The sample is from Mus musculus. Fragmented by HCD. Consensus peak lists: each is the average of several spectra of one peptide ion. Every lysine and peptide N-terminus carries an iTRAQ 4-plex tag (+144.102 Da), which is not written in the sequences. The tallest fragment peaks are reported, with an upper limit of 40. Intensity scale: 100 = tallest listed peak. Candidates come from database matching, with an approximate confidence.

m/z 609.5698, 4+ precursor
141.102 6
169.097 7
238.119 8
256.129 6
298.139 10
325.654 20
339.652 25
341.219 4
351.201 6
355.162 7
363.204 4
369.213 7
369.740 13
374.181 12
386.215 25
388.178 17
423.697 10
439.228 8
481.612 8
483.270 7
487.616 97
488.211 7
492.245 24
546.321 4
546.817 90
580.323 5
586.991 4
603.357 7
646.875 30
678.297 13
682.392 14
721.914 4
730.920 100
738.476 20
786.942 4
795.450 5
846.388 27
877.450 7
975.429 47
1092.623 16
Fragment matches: 738.476 = y5 | 369.740 = y5²⁺ | 1092.623 = y8 +PQE | 546.817 = y8²⁺ | 603.357 = y9²⁺ +L | 646.875 = y10²⁺ +S | 682.392 = y11²⁺ +A | 730.920 = y12²⁺ +P | 487.616 = y12³⁺ | 678.297 = b5 | 846.388 = b7 +PA | 975.429 = b8 +E | 721.914 = y12-H2O²⁺ | 386.215 = b3-H3PO4 | 483.270 = b4-H3PO4 | 580.323 = b5-H3PO4 | 877.450 = b8-H3PO4 | 141.102 = PA-CO internal | 169.097 = PA internal | 238.119 = PAS-H2O internal | 256.129 = PAS internal | 298.139 = PAE internal | 355.162 = PQE internal | 363.204 = PPPA internal | 369.213 = PASL internal | 492.245 = PPPAE internal
Proposed peptide: S(ph)ATPPPAEPASLPQEPPKPR
Probability: 0.55
Other candidates: SAT(ph)PPPAEPASLPQEPPKPR (0.40)
The site of the modification is ambiguous.